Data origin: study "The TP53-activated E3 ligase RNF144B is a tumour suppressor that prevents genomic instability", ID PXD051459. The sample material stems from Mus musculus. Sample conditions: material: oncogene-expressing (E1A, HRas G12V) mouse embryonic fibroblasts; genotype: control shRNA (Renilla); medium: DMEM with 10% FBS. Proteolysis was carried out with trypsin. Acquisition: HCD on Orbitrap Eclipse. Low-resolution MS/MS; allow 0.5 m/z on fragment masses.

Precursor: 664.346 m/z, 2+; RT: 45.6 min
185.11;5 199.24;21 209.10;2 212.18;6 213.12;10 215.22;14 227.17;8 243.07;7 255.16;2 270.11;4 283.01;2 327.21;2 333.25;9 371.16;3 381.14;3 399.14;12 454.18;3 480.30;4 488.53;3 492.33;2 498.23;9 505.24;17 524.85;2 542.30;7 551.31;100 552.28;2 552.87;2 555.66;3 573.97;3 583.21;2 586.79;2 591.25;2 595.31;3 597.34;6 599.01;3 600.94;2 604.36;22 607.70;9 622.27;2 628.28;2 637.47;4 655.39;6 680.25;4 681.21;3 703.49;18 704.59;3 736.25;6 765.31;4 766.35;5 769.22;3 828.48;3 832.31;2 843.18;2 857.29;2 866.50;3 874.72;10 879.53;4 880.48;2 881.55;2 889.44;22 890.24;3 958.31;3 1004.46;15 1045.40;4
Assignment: ILPDGEVVGDSAR (prob. 0.99)
Theoretical neutral mass: 1326.6779 Da | Share of listed intensity explained: 57% | Cleavages seen: 8 of 12 | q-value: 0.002 | Source protein: Alpha-2-macroglobulin (A2M, Q7SIH1) | Taxon: Bos taurus | Specificity: one end was not made by the enzyme | Order not fixed by the main ion series: G5-E6, G9-D10, S11-R13
Assigned peaks:
185.11;5[?] 199.24;21[a2] 209.10;2[b2-H2O] 212.18;6[?] 213.12;10[?] 215.22;14[?] 227.17;8[b2] 243.07;7[?] 255.16;2[?] 270.11;4[?] 283.01;2[?] 327.21;2[?] 333.25;9[y3] 371.16;3[?] 381.14;3[?] 399.14;12[?] 454.18;3[?] 480.30;4[?] 488.53;3[?] 492.33;2[?] 498.23;9[?] 505.24;17[y5] 524.85;2[?] 542.30;7[?] 551.31;100[y11^2] 552.28;2[?] 552.87;2[?] 555.66;3[?] 573.97;3[?] 583.21;2[?] 586.79;2[?] 591.25;2[?] 595.31;3[?] 597.34;6[a6] 599.01;3[?] 600.94;2[?] 604.36;22[y6] 607.70;9[y12^2] 622.27;2[?] 628.28;2[?] 637.47;4[?] 655.39;6[precursor-H2O^2] 680.25;4[?] 681.21;3[?] 703.49;18[y7] 704.59;3[y7 iso1] 736.25;6[?] 765.31;4[?] 766.35;5[?] 769.22;3[?] 828.48;3[?] 832.31;2[?] 843.18;2[?] 857.29;2[?] 866.50;3[?] 874.72;10[?] 879.53;4[?] 880.48;2[?] 881.55;2[?] 889.44;22[y9] 890.24;3[y9 iso1] 958.31;3[?] 1004.46;15[y10] 1045.40;4[?]